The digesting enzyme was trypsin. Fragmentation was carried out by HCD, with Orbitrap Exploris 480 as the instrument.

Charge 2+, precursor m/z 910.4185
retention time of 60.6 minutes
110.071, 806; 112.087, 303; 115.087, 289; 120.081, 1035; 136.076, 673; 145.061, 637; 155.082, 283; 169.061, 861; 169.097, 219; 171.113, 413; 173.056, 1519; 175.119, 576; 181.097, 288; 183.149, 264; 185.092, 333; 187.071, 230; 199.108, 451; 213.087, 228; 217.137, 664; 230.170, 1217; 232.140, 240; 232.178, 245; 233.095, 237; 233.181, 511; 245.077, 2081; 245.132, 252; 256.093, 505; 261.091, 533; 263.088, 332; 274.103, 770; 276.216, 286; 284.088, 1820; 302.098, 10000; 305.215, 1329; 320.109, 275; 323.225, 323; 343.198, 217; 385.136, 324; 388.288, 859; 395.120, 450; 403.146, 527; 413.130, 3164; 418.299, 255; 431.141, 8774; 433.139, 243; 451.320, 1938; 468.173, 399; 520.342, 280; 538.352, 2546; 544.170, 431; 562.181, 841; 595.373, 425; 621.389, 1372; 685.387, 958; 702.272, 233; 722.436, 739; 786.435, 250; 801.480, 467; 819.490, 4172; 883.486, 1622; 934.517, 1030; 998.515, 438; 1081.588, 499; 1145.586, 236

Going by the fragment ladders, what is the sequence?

The precursor sits at m/z 910.4185 with charge 2+, so the neutral mass is 1818.822 Da.

The y series is read from the C-terminus and starts from water plus a proton (19.018):
y1 451.320: +432.302 = K(+304.21)
y2 538.352: +87.032 = S
y3 685.387: +147.035 = M(+15.99)
y4 786.435: +101.048 = T
y5 883.486: +97.051 = P
y6 998.515: +115.029 = D
y7 1145.586: +147.071 = F
The gap from the last y ion to the whole peptide (MH+) is 674.24, which corresponds to a gap of unknown composition

b ions, from the N-terminus, starting at a proton (1.007):
b ion 187.071: +186.064 = a gap that fits W, or A + D, or E + G (order open)
b ion 302.098: +115.027 = D
b ion 431.141: +129.043 = E
b ion 562.181: +131.040 = M

Between the cleavages of b 562.181 and y 1145.586, by the precursor mass: 113.07 = L/I

Partial sequence: [186.064 Da]DEMLFDPTM[Oxidation]SK[TMTpro]. L stands for leucine or isoleucine, which have the same mass.

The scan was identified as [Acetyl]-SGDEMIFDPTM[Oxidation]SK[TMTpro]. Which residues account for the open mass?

186.064 Da is [Acetyl]-SG, whose residues add up to 186.064.
Peptide mass: 1818.834 Da (calculated).

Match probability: 0.99
Fragment annotation: imm(F) = 120.081, int GD-28 = 145.061, b2-18 = 169.061, int PT-28 = 171.113, int GD = 173.056, int PT-18 = 181.097, int DP-28 = 185.092, b2 = 187.071, int PT = 199.108, int DP = 213.087, int MI-28 = 217.137, int EM-28 = 233.095, int DE = 245.077, int MI = 245.132, int EM = 261.091, a3 = 274.103, b3-18 = 284.088, b3 = 302.098, tag ion = 305.215, a4 = 403.146, b4-18 = 413.130, b4 = 431.141, int GDEM = 433.139, y1 = 451.320, y2-18 = 520.342, y2 = 538.352, b5-18 = 544.170, b5 = 562.181, y3-64 = 621.389, y3 = 685.387, y4-64 = 722.436, y4 = 786.435, y5-64 = 819.490, y5 = 883.486, y6-64 = 934.517, y6 = 998.515, y7-64 = 1081.588, y7 = 1145.586